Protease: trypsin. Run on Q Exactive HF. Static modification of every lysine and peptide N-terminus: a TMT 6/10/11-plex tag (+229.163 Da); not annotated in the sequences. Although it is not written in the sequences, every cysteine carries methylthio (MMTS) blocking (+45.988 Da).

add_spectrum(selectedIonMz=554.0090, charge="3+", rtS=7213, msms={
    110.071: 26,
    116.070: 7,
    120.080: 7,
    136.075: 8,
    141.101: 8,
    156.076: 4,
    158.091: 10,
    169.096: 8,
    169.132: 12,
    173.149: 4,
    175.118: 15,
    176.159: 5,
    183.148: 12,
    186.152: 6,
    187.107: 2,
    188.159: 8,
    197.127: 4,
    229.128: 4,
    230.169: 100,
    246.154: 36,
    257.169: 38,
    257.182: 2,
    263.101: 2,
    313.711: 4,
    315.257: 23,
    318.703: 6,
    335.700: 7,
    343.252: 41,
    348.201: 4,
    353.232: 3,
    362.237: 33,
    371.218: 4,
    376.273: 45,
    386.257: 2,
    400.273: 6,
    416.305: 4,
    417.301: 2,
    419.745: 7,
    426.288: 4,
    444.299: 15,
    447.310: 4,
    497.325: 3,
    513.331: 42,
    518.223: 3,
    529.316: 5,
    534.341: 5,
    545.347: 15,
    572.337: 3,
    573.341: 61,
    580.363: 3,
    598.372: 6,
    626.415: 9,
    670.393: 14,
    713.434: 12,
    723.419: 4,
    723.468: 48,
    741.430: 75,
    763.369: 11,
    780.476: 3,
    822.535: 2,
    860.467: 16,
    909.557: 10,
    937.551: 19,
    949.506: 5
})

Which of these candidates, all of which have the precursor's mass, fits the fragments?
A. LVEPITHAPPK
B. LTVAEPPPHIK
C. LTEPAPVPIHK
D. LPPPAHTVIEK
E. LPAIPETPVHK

Pick C, LTEPAPVPIHK. The number of matched b and y ions is 2 for A, 8 for B, 14 for C, 2 for D and 4 for E.

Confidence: almost certain
Marked peaks:
y1 376.273
y2 513.331
y2++ 257.169
y3 626.415
y3++ 313.711
y4 723.468
y4++ 362.237
y5 822.535
b1 343.252
b2 444.299
b3 573.341
b4 670.393
b5 741.430
b7 937.551
b2-H2O 426.288
b5-H2O 723.419
a1 315.257
a2 416.305
a3 545.347
a5 713.434
a7 909.557
internal-PA-CO 141.101
internal-PA 169.096
internal-PV-CO 169.132
internal-PV 197.127
internal-PIH 348.201
immonium H 110.071
cleaved tag 230.169
Probable second peptide in the scan: GPLTISAQESAK, charge 3, m/z 553.99; its peaks: y2 447.310, b3 497.325, y3 534.341, b4 598.372, y7 949.506